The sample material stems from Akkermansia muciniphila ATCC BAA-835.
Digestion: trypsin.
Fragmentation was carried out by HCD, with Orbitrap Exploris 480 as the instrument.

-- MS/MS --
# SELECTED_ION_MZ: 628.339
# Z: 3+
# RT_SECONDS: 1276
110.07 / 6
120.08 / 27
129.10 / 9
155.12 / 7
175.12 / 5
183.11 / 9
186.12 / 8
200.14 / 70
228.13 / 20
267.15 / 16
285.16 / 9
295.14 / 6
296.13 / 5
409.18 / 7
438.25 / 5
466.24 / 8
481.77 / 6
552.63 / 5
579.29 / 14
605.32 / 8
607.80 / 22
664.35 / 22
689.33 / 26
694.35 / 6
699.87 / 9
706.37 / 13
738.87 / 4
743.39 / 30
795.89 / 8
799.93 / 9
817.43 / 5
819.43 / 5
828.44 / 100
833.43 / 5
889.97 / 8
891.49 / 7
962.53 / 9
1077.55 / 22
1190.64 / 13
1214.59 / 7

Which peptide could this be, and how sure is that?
{"NIGISAHIDAGKTTLSER": "99%"}

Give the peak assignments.
110.07 imm H; 175.12 y_1; 186.12 internal GK; 200.14 a_2; 228.13 b_2; 285.16 b_3; 481.77 y_9++; 552.63 y_16+++; 605.32 y_5; 664.35 y_12++; 699.87 y_13++; 706.37 y_6; 743.39 y_14++; 799.93 y_15++; 819.43 y_16-H2O++; 828.44 y_16++; 891.49 y_8; 962.53 y_9; 1077.55 y_10; 1190.64 y_11